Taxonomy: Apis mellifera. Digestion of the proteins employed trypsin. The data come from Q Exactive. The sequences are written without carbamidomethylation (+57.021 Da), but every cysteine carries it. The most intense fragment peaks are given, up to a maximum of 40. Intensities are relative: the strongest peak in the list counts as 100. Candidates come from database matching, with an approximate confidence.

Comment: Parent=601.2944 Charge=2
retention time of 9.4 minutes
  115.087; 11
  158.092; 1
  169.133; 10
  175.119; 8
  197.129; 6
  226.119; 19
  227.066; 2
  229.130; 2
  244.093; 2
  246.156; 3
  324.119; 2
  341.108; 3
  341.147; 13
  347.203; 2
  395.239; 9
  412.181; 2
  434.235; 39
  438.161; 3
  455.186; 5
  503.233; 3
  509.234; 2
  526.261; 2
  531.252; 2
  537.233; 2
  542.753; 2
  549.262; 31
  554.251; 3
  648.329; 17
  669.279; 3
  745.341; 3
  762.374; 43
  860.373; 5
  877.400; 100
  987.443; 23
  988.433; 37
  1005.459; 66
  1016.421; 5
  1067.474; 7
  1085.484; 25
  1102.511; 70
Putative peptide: VPQDNVDSTAR - 99%
Monoisotopic mass: 1200.5735 Da
Precursor mass error: +0.6 ppm
Intensity explained: 92%
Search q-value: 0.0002
Protein match: Chitinase-like protein Idgf4 isoform X2 (LOC413324, A0A7M7M4R3)
Protein positions: 275-285
Interpreted peaks: 158.092 -> y1-NH3, 169.133 -> a2, 175.119 -> y1, 197.129 -> b2, 226.119 -> int. PQ, 229.130 -> y2-NH3, 244.093 -> int. QD, 246.156 -> y2, 341.147 -> int. PQD, 347.203 -> y3, 434.235 -> y4, 455.186 -> int. PQDN, 503.233 -> y9++, 526.261 -> a5, 531.252 -> y5-H2O, 537.233 -> b5-NH3, 542.753 -> y10-H2O++, 549.262 -> y5, 554.251 -> b5, 648.329 -> y6, 669.279 -> int. PQDNVD, 745.341 -> y7-NH3, 762.374 -> y7, 860.373 -> y8-NH3, 877.400 -> y8, 987.443 -> y9-H2O, 988.433 -> y9-NH3, 1005.459 -> y9, 1085.484 -> y10-NH3, 1102.511 -> y10